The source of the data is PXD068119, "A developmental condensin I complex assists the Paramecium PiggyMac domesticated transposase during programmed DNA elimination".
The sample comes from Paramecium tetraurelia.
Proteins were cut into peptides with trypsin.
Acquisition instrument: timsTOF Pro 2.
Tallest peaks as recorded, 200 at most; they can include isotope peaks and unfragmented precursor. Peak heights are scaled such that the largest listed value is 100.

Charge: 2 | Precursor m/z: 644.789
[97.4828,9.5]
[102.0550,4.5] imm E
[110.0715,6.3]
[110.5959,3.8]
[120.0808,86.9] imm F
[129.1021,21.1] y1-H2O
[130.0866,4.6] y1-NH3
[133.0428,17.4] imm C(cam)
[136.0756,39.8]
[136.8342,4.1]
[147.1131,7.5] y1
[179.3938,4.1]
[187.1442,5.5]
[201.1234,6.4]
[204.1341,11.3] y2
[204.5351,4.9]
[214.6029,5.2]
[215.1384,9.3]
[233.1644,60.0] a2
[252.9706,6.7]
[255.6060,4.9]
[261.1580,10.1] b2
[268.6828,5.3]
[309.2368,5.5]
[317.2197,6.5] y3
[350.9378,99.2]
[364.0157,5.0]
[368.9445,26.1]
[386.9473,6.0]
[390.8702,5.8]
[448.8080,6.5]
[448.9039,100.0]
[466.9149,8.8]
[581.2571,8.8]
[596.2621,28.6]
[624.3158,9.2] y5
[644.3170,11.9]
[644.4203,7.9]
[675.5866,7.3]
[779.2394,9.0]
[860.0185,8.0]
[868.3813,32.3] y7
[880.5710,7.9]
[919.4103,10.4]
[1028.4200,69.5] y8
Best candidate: LFC[Carbamidomethyl]DEC[Carbamidomethyl]FLGK
Match probability: 0.99
Modifications: carbamidomethylation on C3 and carbamidomethylation on C6
Molecular formula: C57H85N13O17S2
Calculated mass: 1287.5628 Da
Matched intensity: 42%
Precursor neutral mass: 1287.563 Da
Residues whose order the peaks leave open: L1-F2, D4-E5, C6-F7